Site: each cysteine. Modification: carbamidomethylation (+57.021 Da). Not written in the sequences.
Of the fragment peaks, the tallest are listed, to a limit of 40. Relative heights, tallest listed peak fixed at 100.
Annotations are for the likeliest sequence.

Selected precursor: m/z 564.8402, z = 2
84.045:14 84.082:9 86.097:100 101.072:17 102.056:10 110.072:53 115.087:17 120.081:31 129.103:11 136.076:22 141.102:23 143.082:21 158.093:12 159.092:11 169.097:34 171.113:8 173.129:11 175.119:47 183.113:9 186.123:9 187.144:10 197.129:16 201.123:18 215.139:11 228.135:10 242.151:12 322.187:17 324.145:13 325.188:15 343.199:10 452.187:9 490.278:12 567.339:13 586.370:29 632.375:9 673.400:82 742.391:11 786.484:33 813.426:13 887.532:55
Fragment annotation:
imm. L/I: 86.097
a2+: 115.087
b2+: 143.082
y1-NH3+: 158.093
int AV: 171.113
int VT-CO: 173.129
y1+: 175.119
int VT-H2O: 183.113
int TL-CO: 187.144
int TL-H2O: 197.129
int VT: 201.123
int TL: 215.139
b3+: 242.151
b4-H2O+: 325.188
b4+: 343.199
y6+: 586.370
y7+: 673.400
y8+: 786.484
y9+: 887.532
Call: AAVTLSGLLAGR [99%]
Mods: none
Matched intensity: 59%
Cleavages seen: 6 of 11
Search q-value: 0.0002
Protein: Exonuclease V subunit alpha (SRIMR7_33185, A0ABY3ZA34)
Order not shown by the fragments: G7-G11

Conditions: Sample organism: Streptomyces rimosus subsp. rimosus. Sample conditions: material: cells. The digesting enzyme was trypsin. Acquired on Q Exactive HF. Processing: isotope clusters collapsed and converted to charge 1; other peaks left as measured.